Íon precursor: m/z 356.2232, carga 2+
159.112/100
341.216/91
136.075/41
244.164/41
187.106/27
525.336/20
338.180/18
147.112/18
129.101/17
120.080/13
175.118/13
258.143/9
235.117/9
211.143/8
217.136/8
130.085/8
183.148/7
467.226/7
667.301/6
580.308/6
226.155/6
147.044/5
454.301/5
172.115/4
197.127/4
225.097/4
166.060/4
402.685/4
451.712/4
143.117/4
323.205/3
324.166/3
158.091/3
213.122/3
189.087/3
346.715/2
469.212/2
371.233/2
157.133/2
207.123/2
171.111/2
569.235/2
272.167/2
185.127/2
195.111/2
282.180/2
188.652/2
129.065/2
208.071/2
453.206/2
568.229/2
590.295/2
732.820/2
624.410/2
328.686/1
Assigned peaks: y1 at 147.112; y2 at 244.164; y3 at 341.216; y4 at 454.301; y5 at 525.336; y6 at 624.410; b2 at 187.106; b3 at 258.143; y1-H2O at 129.101; y1-NH3 at 130.085; y2-H2O at 226.155; y3-H2O at 323.205; a2 at 159.112; internal-VA-CO at 143.117; internal-AL-CO at 157.133; internal-VA at 171.111; internal-LP-CO at 183.148; internal-AL at 185.127; internal-PP at 195.111; internal-LP at 211.143; internal-ALP at 282.180
Candidate: SVALPPK
Probability: 99%
Modifications: none; Chemical formula: C33H58N8O9; Explained intensity: 67%; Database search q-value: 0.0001; Protein: Guanyl-specific ribonuclease pgl-3 (pgl-3, G5EBV6); Species: Caenorhabditis elegans; Observed mass: 710.432 Da

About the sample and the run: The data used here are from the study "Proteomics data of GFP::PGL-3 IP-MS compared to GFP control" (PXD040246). Source organism: Caenorhabditis elegans. Experimental condition: material: embryos; treatment: heat stress (26 °C); extract: GFP-Trap immunoprecipitation. Protease: trypsin. Instrument: Orbitrap Exploris 480 (fragmentation by HCD).